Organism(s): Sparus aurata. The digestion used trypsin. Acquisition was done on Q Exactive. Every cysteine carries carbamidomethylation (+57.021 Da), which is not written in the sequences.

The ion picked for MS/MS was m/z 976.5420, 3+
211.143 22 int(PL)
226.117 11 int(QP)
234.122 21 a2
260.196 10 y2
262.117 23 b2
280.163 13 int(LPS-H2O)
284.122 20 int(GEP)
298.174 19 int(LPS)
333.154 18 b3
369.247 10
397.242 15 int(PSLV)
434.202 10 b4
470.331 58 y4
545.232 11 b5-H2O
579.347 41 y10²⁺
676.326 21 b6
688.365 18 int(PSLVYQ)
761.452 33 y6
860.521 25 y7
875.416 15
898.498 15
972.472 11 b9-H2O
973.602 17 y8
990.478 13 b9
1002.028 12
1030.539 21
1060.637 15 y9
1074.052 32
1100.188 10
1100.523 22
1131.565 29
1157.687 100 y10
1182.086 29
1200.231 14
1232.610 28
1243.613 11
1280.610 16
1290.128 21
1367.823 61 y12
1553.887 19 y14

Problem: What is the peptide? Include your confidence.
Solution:
* NFATEILNSLSAIGEPLPSLVYQPLLK: very high, 99%

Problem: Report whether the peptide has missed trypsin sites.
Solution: Missed cleavages: none.